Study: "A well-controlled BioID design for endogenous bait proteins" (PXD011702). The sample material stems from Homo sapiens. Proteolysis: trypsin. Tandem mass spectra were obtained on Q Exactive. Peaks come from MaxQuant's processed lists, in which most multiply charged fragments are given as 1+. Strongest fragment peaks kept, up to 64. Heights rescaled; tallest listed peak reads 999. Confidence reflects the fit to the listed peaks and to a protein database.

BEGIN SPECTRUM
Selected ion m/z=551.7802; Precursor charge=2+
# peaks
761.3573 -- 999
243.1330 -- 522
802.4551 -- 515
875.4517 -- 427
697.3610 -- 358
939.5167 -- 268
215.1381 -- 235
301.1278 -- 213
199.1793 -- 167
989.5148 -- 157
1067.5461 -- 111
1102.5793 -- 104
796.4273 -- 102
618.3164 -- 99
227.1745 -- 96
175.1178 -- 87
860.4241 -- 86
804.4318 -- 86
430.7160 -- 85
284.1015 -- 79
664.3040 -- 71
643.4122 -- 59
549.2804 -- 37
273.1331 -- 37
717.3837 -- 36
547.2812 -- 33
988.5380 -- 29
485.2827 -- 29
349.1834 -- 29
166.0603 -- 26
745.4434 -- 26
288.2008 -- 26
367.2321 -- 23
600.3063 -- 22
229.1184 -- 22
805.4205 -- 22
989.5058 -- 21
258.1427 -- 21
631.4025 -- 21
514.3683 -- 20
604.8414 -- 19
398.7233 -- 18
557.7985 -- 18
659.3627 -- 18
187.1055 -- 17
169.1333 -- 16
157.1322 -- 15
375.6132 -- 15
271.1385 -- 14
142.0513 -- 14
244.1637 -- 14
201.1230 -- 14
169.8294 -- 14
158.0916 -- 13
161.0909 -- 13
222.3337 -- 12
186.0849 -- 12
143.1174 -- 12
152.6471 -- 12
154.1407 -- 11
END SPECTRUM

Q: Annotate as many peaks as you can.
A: 175.1178 y1; 288.2008 y2; 549.2804 y4; 664.3040 y5; 761.3573 y6; 860.4241 y7; 430.7160 y7²⁺; 243.1330 b2; 158.0916 y1-NH3; 485.2827 y4-CH4SO; 600.3063 y5-CH4SO; 697.3610 y6-CH4SO; 796.4273 y7-CH4SO; 215.1381 a2

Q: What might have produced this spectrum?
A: LEVPDM[Oxidation]NIR [0.99]